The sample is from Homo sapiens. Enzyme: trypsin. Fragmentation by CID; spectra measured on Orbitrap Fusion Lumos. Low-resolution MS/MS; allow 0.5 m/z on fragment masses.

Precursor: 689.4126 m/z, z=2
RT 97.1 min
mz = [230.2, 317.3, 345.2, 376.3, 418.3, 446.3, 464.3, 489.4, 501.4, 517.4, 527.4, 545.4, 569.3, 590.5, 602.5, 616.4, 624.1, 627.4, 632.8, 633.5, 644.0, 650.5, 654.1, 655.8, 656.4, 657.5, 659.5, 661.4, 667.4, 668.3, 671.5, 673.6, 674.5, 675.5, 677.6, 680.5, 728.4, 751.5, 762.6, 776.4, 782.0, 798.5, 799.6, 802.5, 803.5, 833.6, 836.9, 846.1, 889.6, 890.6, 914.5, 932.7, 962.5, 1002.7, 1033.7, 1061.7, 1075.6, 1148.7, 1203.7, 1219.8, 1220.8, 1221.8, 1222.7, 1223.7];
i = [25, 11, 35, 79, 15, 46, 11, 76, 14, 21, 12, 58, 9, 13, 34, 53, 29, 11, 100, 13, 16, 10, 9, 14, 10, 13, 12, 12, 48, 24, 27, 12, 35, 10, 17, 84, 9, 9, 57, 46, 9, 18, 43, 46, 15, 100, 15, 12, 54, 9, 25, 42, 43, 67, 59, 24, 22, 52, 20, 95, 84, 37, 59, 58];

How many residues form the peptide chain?
Its length is 8 residues.

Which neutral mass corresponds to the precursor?
Applying (m/z − 1.00728) × 2 yields 1376.811 Da.

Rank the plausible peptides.
(+229.16)-DTVAC(+57.02)ILK(+229.16) (confidence 99%)

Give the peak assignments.
376.3 [y1] | 489.4 [y2] | 602.5 [y3] | 762.6 [y4] | 833.6 [y5] | 932.7 [y6] | 1033.7 [y7] | 345.2 [b1] | 446.3 [b2] | 545.4 [b3] | 616.4 [b4] | 776.4 [b5] | 889.6 [b6] | 1002.7 [b7] | 527.4 [b3-H2O] | 317.3 [a1] | 418.3 [a2] | 517.4 [a3] | 680.5 [p-H2O 2+] | 890.6 [b6 isotope]

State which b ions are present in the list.
b1, b2, b3, b4, b5, b6 and b7.

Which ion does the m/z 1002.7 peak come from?
The annotation at m/z 1002.7 is b7, which stands for the first 7 residues (DTVACIL), charge 1+.